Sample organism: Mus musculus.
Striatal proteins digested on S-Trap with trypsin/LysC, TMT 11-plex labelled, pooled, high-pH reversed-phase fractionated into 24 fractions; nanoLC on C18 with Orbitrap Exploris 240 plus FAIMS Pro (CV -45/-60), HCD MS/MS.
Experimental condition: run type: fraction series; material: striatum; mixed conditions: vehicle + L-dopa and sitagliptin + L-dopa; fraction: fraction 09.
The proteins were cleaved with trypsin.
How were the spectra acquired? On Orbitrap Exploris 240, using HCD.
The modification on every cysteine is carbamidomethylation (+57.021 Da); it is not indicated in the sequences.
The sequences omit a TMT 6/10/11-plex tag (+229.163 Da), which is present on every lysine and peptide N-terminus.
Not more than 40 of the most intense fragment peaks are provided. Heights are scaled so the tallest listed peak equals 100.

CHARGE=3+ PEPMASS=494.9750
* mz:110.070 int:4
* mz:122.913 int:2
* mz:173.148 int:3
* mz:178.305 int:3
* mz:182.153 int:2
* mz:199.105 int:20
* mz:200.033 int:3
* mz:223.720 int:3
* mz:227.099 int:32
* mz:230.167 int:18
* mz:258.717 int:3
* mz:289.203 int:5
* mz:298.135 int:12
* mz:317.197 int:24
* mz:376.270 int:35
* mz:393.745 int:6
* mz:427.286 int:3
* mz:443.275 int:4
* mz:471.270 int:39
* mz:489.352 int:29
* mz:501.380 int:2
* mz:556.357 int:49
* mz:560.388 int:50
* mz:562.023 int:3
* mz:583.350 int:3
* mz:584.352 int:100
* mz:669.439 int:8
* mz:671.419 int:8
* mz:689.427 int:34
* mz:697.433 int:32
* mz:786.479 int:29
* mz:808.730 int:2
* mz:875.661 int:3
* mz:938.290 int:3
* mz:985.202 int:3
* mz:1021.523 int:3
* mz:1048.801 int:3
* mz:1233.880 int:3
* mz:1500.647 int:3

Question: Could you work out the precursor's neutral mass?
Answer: In daltons, 1481.903, from (m/z − 1.00728) × 3.

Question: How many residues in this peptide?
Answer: The peptide is 10 residues long.

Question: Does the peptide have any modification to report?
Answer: Nope.

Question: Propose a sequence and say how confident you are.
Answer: SPGLLPEALK
Match confidence: almost certain
Also possible: n/a

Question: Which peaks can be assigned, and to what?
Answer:
* 199.105 = int(PE-CO)
* 227.099 = int(PE)
* 230.167 = cleaved tag
* 289.203 = a(1)
* 298.135 = int(PEA)
* 317.197 = b(1)
* 376.270 = y(1)
* 393.745 = y(5)++
* 443.275 = a(3)
* 471.270 = b(3)
* 489.352 = y(2)
* 556.357 = a(4)
* 560.388 = y(3)
* 584.352 = b(4)
* 669.439 = a(5)
* 671.419 = y(4)-H2O
* 689.427 = y(4)
* 697.433 = b(5)
* 786.479 = y(5)

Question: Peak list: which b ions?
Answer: b1, b3, b4 and b5.

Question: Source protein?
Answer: FK506-binding protein-like (Fkbpl, O35450), residues 38 to 47.

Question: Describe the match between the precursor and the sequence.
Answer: The calculated m/z equals 494.9814; accordingly, the error equals -12.9 ppm.